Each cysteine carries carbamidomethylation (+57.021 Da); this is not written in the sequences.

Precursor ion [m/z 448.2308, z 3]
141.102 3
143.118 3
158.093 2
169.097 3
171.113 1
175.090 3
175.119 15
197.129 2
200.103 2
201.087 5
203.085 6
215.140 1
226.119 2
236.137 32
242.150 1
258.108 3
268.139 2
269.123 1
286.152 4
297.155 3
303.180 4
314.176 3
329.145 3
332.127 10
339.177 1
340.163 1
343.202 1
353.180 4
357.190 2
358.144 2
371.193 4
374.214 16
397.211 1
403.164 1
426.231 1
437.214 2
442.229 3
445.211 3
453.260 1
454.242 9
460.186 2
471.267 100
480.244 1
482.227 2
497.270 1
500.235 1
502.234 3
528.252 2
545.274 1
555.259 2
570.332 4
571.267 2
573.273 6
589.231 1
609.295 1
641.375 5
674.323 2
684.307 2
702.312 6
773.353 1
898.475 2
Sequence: MAELGAEAVPAQR
Reliability: secure
Formula: C56H95N17O19S
Calculated mass: 1341.6711 Da
Error: -0.4 ppm
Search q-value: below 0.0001
Protein: Extra-cytoplasmic Solute Receptor (bug, Q1LS60)
Protein positions: 287-299
Labelled peaks: 141.102 = PA-CO internal; 143.118 = LG-CO internal; 158.093 = y1-NH3; 169.097 = PA internal; 171.113 = LG internal; 175.090 = a2; 175.119 = y1; 197.129 = VP internal; 200.103 = AQ internal; 201.087 = AE internal; 203.085 = b2; 236.137 = y4^2; 242.150 = LGA internal; 258.108 = GAE internal; 286.152 = y2-NH3; 297.155 = PAQ internal; 303.180 = y2; 329.145 = GAEA internal; 332.127 = b3; 357.190 = y3-NH3; 371.193 = AELG internal; 374.214 = y3; 397.211 = EAVP internal; 442.229 = p-H2O^3; 445.211 = b4; 453.260 = y4-H2O; 454.242 = y4-NH3; 471.267 = y4; 502.234 = b5; 545.274 = a6; 555.259 = b6-H2O; 570.332 = y5; 573.273 = b6; 641.375 = y6; 684.307 = b7-H2O; 702.312 = b7; 773.353 = b8; 898.475 = y9

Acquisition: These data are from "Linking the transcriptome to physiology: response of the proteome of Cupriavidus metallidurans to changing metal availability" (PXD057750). The material is from Cupriavidus metallidurans CH34. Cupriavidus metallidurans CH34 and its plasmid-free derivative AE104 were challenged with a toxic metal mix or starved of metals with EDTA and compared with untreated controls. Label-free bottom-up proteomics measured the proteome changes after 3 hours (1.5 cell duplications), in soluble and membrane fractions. Experimental condition: medium: Tris-buffered mineral salt medium with sodium gluconate. Digest: trypsin. The fragmentation method was HCD, and the measurements were made on Orbitrap Exploris 480.